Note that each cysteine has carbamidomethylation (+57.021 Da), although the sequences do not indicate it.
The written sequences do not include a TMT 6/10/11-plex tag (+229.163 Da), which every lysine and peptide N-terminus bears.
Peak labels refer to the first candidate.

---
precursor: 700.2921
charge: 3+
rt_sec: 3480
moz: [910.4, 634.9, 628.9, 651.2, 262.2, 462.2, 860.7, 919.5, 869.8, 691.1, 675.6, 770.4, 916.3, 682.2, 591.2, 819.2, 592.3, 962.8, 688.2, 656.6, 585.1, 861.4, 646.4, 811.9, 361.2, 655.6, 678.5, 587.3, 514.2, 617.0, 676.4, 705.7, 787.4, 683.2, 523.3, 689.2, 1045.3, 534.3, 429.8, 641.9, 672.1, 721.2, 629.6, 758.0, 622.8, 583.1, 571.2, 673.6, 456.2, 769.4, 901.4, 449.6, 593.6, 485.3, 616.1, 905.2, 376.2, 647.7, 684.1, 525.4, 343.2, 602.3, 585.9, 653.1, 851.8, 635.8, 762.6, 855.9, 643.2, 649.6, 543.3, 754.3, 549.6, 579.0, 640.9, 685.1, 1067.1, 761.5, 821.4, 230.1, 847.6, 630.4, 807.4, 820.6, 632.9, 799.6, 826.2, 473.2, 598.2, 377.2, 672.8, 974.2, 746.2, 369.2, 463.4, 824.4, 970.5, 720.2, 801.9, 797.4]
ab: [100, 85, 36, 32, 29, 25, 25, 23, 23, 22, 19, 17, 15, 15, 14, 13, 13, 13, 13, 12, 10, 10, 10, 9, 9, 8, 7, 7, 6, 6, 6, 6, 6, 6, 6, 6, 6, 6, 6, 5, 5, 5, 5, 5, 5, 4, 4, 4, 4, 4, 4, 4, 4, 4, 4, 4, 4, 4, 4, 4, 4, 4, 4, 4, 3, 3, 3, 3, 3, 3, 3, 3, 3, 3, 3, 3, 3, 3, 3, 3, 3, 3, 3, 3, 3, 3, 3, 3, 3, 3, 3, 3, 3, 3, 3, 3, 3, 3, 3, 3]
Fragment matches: 262.2 y2 +SR | 361.2 y3 +V | 462.2 y4 +T | 591.2 y5 +E | 656.6 y10^2 | 456.2 b2 +LL | 585.1 b3 +E | 787.4 b5 +DS | 916.3 b6 +E | 819.2 b11^2 | 919.5 b13^2 +TV | 962.8 b14^2 +S | 651.2 y11-H3PO4^2 | 770.4 b11-H3PO4^2 | 860.7 b12-H2O^2 | 910.4 b13-H2O^2 | 869.8 b12^2 or y14-H2O^2 | 463.4 y4 M+1
Ranking: {"LLEDSEES(ph)S(ph)EETVSR": "good", "LLEDS(ph)EES(ph)SEETVSR": "speculative"}
Modified residues: phosphorylation on S8 and phosphorylation on S9
Molecular formula: C76[13C]4H134N19[15N]O41P2
Mass error: -2.4 ppm
Matched intensity: 42%
Bonds covered: 9 of 14
Species: Homo sapiens
Observed mass: 2097.854 Da
Stretches of unproven order: L1-L2, D4-S5, E7-E10

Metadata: In terms of species, the sample is from Homo sapiens. Sample conditions: strain: HEK293T; material: cells; extract: phosphopeptide enrichment (Fe-NTA); fraction: 1. The digest was prepared with trypsin. MS/MS on Orbitrap Fusion Lumos, fragmentation by CID. Fragment m/z values are accurate only to about 0.5.